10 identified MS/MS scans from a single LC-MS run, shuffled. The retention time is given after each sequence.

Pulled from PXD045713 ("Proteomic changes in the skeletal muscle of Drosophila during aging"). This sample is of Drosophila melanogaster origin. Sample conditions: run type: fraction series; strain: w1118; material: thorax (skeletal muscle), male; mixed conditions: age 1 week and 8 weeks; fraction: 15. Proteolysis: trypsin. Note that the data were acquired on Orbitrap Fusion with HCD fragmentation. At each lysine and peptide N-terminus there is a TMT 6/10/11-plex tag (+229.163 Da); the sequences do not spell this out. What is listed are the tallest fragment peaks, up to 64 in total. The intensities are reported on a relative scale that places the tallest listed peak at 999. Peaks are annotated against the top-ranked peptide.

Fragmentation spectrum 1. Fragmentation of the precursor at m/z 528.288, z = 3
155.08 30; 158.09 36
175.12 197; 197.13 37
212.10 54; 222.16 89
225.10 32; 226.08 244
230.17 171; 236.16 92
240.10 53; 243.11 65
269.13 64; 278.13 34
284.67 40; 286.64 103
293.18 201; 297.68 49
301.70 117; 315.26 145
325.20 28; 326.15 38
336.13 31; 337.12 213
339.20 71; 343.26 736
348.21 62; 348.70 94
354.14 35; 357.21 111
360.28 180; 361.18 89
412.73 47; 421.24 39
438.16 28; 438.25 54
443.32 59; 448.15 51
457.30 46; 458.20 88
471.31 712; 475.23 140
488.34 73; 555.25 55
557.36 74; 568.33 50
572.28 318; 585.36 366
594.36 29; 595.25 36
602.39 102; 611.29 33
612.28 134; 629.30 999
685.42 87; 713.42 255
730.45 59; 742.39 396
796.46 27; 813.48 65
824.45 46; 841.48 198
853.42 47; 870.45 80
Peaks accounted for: 175.12 (y1), 361.18 (y3), 475.23 (y4), 572.28 (y5), 286.64 (y5++), 629.30 (y6), 742.39 (y7), 870.45 (y8), 343.26 (b1), 471.31 (b2), 585.36 (b3), 713.42 (b4), 841.48 (b5), 158.09 (y1-NH3), 458.20 (y4-NH3), 555.25 (y5-NH3), 278.13 (y5-NH3++), 611.29 (y6-H2O), 612.28 (y6-NH3), 853.42 (y8-NH3), 568.33 (b3-NH3), 824.45 (b5-NH3), 315.26 (a1), 443.32 (a2), 557.36 (a3), 685.42 (a4), 813.48 (a5), 155.08 (int. GP), 212.10 (int. PN), 243.11 (int. QN), 269.13 (int. GPN), 326.15 (int. GPNG), 230.17 (intact tag)
Proposed peptide: LQNQQIGPNGER (confident, 99%)
Retention time: 32.3 min

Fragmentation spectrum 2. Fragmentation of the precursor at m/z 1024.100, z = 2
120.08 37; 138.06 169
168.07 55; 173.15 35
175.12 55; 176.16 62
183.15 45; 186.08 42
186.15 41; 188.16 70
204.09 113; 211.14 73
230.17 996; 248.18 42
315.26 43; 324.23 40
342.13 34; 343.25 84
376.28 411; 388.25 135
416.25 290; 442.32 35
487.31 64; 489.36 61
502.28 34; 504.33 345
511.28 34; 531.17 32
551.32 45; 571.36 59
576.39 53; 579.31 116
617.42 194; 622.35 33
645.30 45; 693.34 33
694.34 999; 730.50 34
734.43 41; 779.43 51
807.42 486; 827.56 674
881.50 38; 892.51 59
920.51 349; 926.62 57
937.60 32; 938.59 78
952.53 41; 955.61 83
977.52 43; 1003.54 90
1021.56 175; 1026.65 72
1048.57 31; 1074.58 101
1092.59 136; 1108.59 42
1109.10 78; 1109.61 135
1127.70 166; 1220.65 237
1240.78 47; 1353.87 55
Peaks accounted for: 376.28 (y1), 504.33 (y2), 617.42 (y3), 730.50 (y4), 827.56 (y5), 955.61 (y6), 1026.65 (y7), 1127.70 (y8), 1240.78 (y9), 1353.87 (y10), 416.25 (b1), 579.31 (b2), 694.34 (b3), 807.42 (b4), 920.51 (b5), 1021.56 (b6), 1092.59 (b7), 1220.65 (b8), 487.31 (y2-NH3), 938.59 (y6-NH3), 1003.54 (b6-H2O), 1074.58 (b7-H2O), 388.25 (a1), 551.32 (a2), 779.43 (a4), 892.51 (a5), 183.15 (int. PL-CO), 211.14 (int. PL), 324.23 (int. PLI), 230.17 (intact tag)
Proposed peptide: WYDLITAQPLIQK (confident, 99%)
Retention time: 127.8 min

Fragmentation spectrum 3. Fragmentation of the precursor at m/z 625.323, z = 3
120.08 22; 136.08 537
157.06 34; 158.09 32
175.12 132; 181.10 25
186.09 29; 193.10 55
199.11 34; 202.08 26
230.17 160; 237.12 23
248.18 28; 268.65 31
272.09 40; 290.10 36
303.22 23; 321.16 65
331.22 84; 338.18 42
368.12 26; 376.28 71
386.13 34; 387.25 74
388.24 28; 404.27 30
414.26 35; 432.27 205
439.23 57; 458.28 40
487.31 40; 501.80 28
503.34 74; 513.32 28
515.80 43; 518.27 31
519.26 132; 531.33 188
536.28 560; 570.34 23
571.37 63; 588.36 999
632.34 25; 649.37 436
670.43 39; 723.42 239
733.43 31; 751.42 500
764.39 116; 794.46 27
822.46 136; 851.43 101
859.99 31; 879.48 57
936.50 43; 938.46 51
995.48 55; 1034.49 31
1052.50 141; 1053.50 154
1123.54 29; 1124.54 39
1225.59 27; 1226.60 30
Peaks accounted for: 175.12 (y1), 338.18 (y2), 439.23 (y3), 536.28 (y4), 268.65 (y4++), 649.37 (y5), 764.39 (y6), 851.43 (y7), 938.46 (y8), 995.48 (y9), 1052.50 (y10), 1123.54 (y11), 331.22 (b1), 432.27 (b2), 531.33 (b3), 588.36 (b4), 751.42 (b5), 822.46 (b6), 879.48 (b7), 936.50 (b8), 1225.59 (b11), 158.09 (y1-NH3), 321.16 (y2-NH3), 518.27 (y4-H2O), 519.26 (y4-NH3), 632.34 (y5-NH3), 1034.49 (y10-H2O), 414.26 (b2-H2O), 513.32 (b3-H2O), 570.34 (b4-H2O), 303.22 (a1), 404.27 (a2), 503.34 (a3), 723.42 (a5), 794.46 (a6), 181.10 (int. PT-H2O), 186.09 (int. AGG), 199.11 (int. PT), 202.08 (int. GGS), 272.09 (int. SSD-H2O), 290.10 (int. SSD), 136.08 (immonium Y), 230.17 (intact tag), 1053.50 (y10 M+1), 1124.54 (y11 M+1), 1226.60 (b11 M+1)
Proposed peptide: TTVGYAGGSSDLPTYR (confident, 99%)
Retention time: 46.9 min

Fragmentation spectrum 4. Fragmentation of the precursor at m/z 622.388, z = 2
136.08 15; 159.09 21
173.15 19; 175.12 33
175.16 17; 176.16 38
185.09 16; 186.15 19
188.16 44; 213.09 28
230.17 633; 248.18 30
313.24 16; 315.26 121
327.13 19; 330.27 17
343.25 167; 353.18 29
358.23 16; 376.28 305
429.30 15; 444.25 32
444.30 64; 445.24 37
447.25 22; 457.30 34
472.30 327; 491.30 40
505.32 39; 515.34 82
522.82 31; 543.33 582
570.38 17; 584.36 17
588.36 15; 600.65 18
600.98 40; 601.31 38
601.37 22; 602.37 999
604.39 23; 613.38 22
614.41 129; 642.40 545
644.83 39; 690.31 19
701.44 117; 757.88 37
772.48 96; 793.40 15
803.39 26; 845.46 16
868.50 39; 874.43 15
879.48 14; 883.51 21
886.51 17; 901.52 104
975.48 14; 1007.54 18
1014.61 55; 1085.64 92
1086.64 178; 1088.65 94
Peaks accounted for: 376.28 (y1), 505.32 (y2), 602.37 (y3), 701.44 (y4), 772.48 (y5), 901.52 (y6), 343.25 (b1), 472.30 (b2), 543.33 (b3), 642.40 (b4), 868.50 (b6), 584.36 (y3-H2O), 883.51 (y6-H2O), 315.26 (a1), 444.30 (a2), 515.34 (a3), 614.41 (a4), 613.38 (prec-H2O++), 230.17 (intact tag)
Proposed peptide: LEAVPEK (confident, 99%)
Retention time: 49.1 min

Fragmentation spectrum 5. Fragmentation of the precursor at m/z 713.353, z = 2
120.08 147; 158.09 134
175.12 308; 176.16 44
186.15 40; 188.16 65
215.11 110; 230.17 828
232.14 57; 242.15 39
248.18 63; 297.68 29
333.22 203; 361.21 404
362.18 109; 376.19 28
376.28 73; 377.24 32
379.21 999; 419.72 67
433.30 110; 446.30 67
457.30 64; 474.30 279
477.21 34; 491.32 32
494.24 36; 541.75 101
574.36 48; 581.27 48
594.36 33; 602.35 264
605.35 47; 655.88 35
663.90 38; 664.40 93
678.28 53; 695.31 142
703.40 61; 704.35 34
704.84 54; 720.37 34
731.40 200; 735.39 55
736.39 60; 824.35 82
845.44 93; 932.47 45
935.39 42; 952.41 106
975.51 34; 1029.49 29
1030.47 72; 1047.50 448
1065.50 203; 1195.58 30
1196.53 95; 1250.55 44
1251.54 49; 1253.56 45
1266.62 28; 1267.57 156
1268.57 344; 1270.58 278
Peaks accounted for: 175.12 (y1), 232.14 (y2), 379.21 (y3), 494.24 (y4), 581.27 (y5), 695.31 (y6), 824.35 (y7), 952.41 (y8), 1065.50 (y9), 361.21 (b1), 474.30 (b2), 602.35 (b3), 731.40 (b4), 845.44 (b5), 932.47 (b6), 1047.50 (b7), 158.09 (y1-NH3), 215.11 (y2-NH3), 362.18 (y3-NH3), 477.21 (y4-NH3), 678.28 (y6-NH3), 935.39 (y8-NH3), 1029.49 (b7-H2O), 1030.47 (b7-NH3), 333.22 (a1), 446.30 (a2), 574.36 (a3), 703.40 (a4), 704.35 (prec-H2O++), 704.84 (prec-NH3++), 242.15 (int. LQ), 120.08 (immonium F), 230.17 (intact tag)
Proposed peptide: MLQENSDFGR (confident, 99%)
Retention time: 43.1 min

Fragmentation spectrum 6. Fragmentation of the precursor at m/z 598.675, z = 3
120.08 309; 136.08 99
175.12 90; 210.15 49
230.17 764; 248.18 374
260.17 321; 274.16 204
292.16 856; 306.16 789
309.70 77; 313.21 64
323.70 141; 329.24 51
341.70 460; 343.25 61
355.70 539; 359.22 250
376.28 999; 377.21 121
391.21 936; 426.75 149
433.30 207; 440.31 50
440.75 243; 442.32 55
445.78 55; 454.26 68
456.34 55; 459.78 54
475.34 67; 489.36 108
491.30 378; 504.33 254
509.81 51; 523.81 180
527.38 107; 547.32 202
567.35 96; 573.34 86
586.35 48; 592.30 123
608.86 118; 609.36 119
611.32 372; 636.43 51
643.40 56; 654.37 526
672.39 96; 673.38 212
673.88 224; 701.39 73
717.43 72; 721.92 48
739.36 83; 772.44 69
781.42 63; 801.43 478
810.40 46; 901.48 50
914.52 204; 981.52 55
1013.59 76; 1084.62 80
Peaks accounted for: 376.28 (y1), 491.30 (y2), 654.37 (y3), 801.43 (y4), 914.52 (y5), 1013.59 (y6), 1084.62 (y7), 377.21 (b1), 611.32 (b3), 306.16 (b3++), 355.70 (b4++), 781.42 (b5), 391.21 (b5++), 440.75 (b6++), 547.32 (b3-CH4SO), 717.43 (b5-CH4SO), 120.08 (immonium F), 136.08 (immonium Y), 230.17 (intact tag)
Proposed peptide: M[+15.9949]PHVAVLFYDK (confident, 99%)
Retention time: 71.3 min

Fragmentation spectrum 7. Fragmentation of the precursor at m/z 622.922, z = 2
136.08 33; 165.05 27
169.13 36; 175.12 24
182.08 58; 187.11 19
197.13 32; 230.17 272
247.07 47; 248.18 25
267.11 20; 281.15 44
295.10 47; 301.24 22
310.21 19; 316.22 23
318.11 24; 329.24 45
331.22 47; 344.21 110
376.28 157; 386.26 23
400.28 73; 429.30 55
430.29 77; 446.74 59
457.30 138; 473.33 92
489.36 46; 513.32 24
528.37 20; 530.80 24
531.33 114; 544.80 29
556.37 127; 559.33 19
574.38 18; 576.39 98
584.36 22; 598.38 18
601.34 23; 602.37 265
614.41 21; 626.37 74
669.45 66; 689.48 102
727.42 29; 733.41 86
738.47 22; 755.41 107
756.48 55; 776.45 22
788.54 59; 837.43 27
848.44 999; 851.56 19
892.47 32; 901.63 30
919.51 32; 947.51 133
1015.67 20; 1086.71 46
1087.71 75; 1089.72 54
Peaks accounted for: 376.28 (y1), 489.36 (y2), 576.39 (y3), 689.48 (y4), 788.54 (y5), 901.63 (y6), 344.21 (b1), 457.30 (b2), 556.37 (b3), 669.45 (b4), 756.48 (b5), 386.26 (y5-NH3++), 738.47 (b5-H2O), 851.56 (b6-H2O), 316.22 (a1), 429.30 (a2), 528.37 (a3), 614.41 (prec-NH3++), 230.17 (intact tag)
Proposed peptide: NLVLSIK (confident, 99%)
Retention time: 76.9 min

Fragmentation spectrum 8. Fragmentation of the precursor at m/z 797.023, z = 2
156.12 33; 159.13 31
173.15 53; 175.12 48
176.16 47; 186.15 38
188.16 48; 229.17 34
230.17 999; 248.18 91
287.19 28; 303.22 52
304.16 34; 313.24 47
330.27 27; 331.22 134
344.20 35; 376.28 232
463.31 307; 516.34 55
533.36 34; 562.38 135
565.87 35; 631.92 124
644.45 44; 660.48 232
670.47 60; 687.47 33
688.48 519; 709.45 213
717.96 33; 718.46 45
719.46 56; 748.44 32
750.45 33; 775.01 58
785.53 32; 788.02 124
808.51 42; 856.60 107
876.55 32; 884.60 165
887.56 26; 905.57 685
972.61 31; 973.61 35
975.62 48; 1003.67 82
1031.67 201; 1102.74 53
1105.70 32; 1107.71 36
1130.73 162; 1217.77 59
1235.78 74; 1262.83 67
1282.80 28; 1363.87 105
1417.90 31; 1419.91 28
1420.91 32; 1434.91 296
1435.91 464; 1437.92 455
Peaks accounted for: 376.28 (y1), 463.31 (y2), 562.38 (y3), 709.45 (y4), 808.51 (y5), 905.57 (y6), 1262.83 (y7), 631.92 (y7++), 331.22 (b1), 688.48 (b2), 785.53 (b3), 884.60 (b4), 1031.67 (b5), 516.34 (b5++), 1130.73 (b6), 565.87 (b6++), 1217.77 (b7), 887.56 (y6-H2O), 670.47 (b2-H2O), 303.22 (a1), 660.48 (a2), 856.60 (a4), 1003.67 (a5), 1102.74 (a6), 788.02 (prec-H2O++), 344.20 (int. PVF), 230.17 (intact tag)
Proposed peptide: TKPVFVSK (confident, 99%)
Retention time: 49.7 min

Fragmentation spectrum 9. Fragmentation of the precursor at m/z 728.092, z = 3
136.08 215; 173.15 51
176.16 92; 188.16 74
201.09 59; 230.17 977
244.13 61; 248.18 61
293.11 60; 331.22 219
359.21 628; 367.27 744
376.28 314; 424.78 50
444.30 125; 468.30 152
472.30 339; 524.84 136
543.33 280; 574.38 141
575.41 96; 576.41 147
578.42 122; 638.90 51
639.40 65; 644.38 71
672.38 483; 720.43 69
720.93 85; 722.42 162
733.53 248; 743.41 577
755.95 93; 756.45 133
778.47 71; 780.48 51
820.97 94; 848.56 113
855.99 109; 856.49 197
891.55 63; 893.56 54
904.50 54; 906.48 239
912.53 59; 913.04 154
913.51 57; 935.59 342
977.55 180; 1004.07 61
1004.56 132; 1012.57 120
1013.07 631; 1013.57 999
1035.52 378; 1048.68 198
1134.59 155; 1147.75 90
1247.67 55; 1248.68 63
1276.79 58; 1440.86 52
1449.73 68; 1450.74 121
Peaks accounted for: 376.28 (y1), 733.53 (y2), 367.27 (y2++), 848.56 (y3), 424.78 (y3++), 935.59 (y4), 468.30 (y4++), 1048.68 (y5), 524.84 (y5++), 1147.75 (y6), 574.38 (y6++), 1276.79 (y7), 638.90 (y7++), 720.43 (y8++), 755.95 (y9++), 855.99 (y11++), 912.53 (y12++), 359.21 (b1), 472.30 (b2), 543.33 (b3), 672.38 (b4), 743.41 (b5), 906.48 (b6), 1035.52 (b7), 1134.59 (b8), 1247.67 (b9), 1449.73 (b11), 331.22 (a1), 444.30 (a2), 644.38 (a4), 722.42 (prec-NH3+++), 201.09 (int. AE), 293.11 (int. YE), 136.08 (immonium Y), 230.17 (intact tag), 639.40 (y7++ M+1), 720.93 (y8++ M+1), 756.45 (y9++ M+1), 856.49 (y11++ M+1), 1248.68 (b9 M+1)
Proposed peptide: EIAEAYEVLSDKK (confident, 99%)
Retention time: 88.0 min

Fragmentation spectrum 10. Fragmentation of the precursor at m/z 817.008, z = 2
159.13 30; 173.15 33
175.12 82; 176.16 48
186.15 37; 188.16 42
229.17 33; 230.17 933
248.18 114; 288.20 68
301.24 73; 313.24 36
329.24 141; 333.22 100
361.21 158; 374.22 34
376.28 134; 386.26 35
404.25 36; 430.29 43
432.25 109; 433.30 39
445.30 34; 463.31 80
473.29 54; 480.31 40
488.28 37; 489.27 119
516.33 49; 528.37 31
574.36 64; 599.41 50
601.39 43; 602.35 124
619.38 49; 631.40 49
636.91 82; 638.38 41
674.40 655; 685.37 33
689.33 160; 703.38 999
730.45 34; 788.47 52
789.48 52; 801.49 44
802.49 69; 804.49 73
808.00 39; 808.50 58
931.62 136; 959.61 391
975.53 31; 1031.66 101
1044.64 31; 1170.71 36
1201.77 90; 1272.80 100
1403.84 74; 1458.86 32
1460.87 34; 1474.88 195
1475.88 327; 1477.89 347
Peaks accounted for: 376.28 (y1), 463.31 (y2), 674.40 (y4), 1031.66 (y5), 516.33 (y5++), 1201.77 (y7), 601.39 (y7++), 1272.80 (y8), 636.91 (y8++), 361.21 (b1), 432.25 (b2), 489.27 (b3), 602.35 (b4), 959.61 (b5), 480.31 (b5++), 1170.71 (b7), 445.30 (y2-H2O), 333.22 (a1), 404.25 (a2), 574.36 (a4), 931.62 (a5), 808.00 (prec-H2O++), 808.50 (prec-NH3++), 528.37 (int. GLK), 599.41 (int. AGLK), 230.17 (intact tag)
Proposed peptide: MAGLKPNSK (confident, 99%)
Retention time: 41.2 min